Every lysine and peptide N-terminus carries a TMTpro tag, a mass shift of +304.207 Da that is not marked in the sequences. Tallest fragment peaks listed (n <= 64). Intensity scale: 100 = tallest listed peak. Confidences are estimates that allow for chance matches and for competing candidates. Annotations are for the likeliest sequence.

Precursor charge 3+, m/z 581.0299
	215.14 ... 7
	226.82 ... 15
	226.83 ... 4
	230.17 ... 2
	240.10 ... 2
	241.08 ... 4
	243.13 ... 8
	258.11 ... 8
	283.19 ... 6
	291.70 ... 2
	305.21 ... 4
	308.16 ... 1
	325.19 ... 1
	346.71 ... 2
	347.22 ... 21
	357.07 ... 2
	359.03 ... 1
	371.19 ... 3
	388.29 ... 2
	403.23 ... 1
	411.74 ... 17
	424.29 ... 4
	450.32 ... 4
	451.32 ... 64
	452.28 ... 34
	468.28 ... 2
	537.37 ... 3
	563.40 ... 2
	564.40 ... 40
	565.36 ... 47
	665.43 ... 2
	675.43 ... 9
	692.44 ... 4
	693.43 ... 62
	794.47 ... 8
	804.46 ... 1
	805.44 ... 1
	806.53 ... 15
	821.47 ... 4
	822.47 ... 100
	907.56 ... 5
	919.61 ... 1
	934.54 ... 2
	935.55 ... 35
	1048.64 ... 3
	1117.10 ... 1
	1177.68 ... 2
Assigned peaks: y1 +K 451.32 | y2 +L 564.40 | y4 +IE 806.53 | y5 +L 919.61 | b1 +F 452.28 | b2 +I 565.36 | b4 +QE 822.47 | b5 +L 935.55 | b6 +I 1048.64 | b7 +E 1177.68 | y3-H2O 675.43 | b4-H2O 804.46 | b4-NH3 805.44 | a1 424.29 | a2 537.37 | a3 665.43 | a4 794.47 | a5 907.56 | internal EL-CO 215.14 | internal QE-H2O 240.10 | internal EL 243.13 | internal QE 258.11 | internal IQE 371.19 | whole tag 305.21
Peptide matches:
* FIQELIELK, probability 99%
Formula: C70[13C]14H139N13[15N]4O21
Mass error: -0.2 ppm
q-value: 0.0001
Protein match: Diaminopimelate epimerase (dapF, Q6MRN0)
Position in protein: 138-146
Species: Bdellovibrio bacteriovorus
Observed mass: 1740.068 Da
Stretches of unproven order: Q3-E4

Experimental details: The sample was sourced from Bdellovibrio bacteriovorus HD100. Conditions of this sample: strain: HD100 and K-12 MG1655; material: cell pellet; genotype: wild type; medium: Ca/HEPES buffer. The digesting enzyme was trypsin. Recorded on Orbitrap Fusion Lumos.